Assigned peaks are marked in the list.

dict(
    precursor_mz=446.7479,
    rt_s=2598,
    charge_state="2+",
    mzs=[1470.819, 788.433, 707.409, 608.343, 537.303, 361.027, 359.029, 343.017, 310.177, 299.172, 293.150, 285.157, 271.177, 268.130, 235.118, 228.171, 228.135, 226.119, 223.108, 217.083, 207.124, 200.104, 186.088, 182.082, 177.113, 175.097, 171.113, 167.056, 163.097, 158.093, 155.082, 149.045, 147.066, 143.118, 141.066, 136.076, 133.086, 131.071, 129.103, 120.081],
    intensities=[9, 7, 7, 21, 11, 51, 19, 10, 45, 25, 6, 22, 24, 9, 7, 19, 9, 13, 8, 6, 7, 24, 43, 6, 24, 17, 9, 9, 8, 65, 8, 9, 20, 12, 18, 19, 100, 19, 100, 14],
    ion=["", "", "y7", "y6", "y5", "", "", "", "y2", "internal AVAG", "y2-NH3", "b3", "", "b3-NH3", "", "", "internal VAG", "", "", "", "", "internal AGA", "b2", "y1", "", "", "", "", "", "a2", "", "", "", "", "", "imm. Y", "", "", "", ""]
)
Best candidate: NAVAGAVKY, 0.99
Theoretical neutral mass: 891.4814 Da; Precursor mass error: -0.2 ppm; Matched intensity: 36%; Cleavages seen: 5 of 8; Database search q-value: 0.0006; Species: Homo sapiens

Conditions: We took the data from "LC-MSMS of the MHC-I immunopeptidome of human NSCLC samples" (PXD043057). Origin (species): Homo sapiens. Digestion enzyme: none used. The measurements were made on orbitrap.